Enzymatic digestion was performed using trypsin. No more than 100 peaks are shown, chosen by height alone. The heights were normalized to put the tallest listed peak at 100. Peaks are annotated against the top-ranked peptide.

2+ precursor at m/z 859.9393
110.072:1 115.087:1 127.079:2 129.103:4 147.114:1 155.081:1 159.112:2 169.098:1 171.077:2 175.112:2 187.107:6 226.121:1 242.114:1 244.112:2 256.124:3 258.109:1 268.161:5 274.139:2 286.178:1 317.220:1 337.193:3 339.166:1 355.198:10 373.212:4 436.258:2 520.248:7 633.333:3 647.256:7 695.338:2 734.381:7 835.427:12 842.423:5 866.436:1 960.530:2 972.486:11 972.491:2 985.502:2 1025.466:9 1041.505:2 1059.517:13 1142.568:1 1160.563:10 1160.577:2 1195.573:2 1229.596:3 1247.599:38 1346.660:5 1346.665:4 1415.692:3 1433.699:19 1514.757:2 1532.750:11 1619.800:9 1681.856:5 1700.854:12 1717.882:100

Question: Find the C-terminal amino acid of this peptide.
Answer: Arginine (R).

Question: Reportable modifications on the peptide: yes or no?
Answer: No.

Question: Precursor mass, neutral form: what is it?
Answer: Computed: 1717.864 Da. Method: (m/z − 1.00728) × 2.

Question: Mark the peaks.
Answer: 520.25 is y6, 633.33 is y7, 734.38 is y8, 835.43 is y9, 972.49 is y10, 1059.52 is y11, 1160.56 is y12, 1247.60 is y13, 1346.67 is y14, 1433.70 is y15, 1532.75 is y16, 1619.80 is y17, 187.11 is b2, 286.18 is b3, 373.21 is b4, 985.50 is b10, 1041.51 is y11-H2O, 1142.57 is y12-H2O, 1229.60 is y13-H2O, 1415.69 is y15-H2O, 1514.76 is y16-H2O, 169.10 is b2-H2O, 355.20 is b4-H2O, 866.44 is b9-H2O, 159.11 is a2, 274.14 is internal SVS, 110.07 is immonium H

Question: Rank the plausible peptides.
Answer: {"VSVSVSTSHTTISGGGSR": 0.99}

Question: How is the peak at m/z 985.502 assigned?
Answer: The signal at m/z 985.502 is annotated b10: the first 10 residues (VSVSVSTSHT), charge 1+.

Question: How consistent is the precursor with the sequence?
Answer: theoretical_mz=859.9370; error=+2.6 ppm.

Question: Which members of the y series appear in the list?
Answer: y6, y7, y8, y9, y10, y11, y12, y13, y14, y15, y16 and y17.